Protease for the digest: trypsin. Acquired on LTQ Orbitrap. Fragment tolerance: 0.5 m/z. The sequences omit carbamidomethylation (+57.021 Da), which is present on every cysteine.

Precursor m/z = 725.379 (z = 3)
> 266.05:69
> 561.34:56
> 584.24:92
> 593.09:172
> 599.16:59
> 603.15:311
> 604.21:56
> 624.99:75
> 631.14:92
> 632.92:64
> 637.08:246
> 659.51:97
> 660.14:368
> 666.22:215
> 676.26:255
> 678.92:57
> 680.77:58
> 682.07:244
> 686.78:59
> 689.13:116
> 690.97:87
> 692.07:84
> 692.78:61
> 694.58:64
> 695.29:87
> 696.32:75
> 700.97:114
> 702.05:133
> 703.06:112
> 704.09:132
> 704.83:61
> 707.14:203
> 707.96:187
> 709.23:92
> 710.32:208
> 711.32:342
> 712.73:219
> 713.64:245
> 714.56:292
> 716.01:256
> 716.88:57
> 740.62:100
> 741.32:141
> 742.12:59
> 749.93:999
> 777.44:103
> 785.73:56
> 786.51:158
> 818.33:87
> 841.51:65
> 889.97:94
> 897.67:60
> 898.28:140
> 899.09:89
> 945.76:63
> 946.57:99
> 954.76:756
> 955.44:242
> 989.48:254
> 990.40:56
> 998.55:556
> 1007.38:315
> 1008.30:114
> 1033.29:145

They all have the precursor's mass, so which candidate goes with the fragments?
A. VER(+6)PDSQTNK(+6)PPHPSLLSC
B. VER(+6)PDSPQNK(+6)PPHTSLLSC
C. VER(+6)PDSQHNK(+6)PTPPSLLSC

A, VER(+6)PDSQTNK(+6)PPHPSLLSC. Ion types: b and y; matched: 15 for A, 11 for B and 13 for C.

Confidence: probable
Assignments: 266.05 = y(2), 676.26 = y(6), 1007.38 = y(9), 678.92 = y(12)++, 786.51 = y(14)++, 603.15 = b(5), 818.33 = b(7), 1033.29 = b(9), 584.24 = b(10)++, 632.92 = b(11)++, 749.93 = b(13)++, 898.28 = b(16)++, 954.76 = b(17)++, 637.08 = b(17)+++, 998.55 = b(18)++, 666.22 = b(18)+++, 604.21 = b(5) M+1, 1008.30 = y(9) M+1